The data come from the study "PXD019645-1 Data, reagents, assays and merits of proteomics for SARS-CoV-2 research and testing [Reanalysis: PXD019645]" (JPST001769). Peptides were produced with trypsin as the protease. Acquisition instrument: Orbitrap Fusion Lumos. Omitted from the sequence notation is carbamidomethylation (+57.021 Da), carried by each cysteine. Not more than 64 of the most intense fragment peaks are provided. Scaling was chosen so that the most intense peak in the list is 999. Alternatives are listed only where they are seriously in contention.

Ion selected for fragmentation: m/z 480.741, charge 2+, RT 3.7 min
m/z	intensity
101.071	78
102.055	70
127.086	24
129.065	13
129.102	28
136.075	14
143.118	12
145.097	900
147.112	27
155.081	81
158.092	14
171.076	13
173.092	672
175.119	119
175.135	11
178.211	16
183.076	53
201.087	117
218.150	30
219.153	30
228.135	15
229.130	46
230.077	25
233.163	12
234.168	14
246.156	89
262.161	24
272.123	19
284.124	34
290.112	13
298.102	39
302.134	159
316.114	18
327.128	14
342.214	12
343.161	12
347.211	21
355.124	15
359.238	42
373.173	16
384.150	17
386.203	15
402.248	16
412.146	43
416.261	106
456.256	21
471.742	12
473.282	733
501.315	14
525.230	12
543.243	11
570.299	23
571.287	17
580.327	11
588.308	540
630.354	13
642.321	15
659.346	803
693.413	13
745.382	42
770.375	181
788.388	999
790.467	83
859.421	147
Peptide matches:
1) TAEADGGLAR: 99%
PTMs: none
Elemental formula: C38H65N13O16
Theoretical neutral mass: 959.4672 Da
Explained intensity: 90%
Observed mass: 959.467 Da
Order not shown by the fragments: none
Fragment assignments: 102.055 = immonium E | 145.097 = a2 | 155.081 = b2-H2O | 158.092 = y1-NH3 | 173.092 = b2 | 175.119 = y1 | 183.076 = int. AE-H2O | 201.087 = int. AE | 228.135 = int. GGL | 229.130 = y2-NH3 | 230.077 = int. DGG | 246.156 = y2 | 272.123 = int. AEA | 284.124 = b3-H2O | 298.102 = int. EAD-H2O | 302.134 = b3 | 316.114 = int. EAD | 342.214 = y3-NH3 | 343.161 = int. DGGL | 359.238 = y3 | 373.173 = b4 | 416.261 = y4 | 456.256 = y5-NH3 | 473.282 = y5 | 570.299 = y6-H2O | 571.287 = y6-NH3 | 588.308 = y6 | 642.321 = y7-NH3 | 659.346 = y7 | 770.375 = y8-H2O | 788.388 = y8 | 859.421 = y9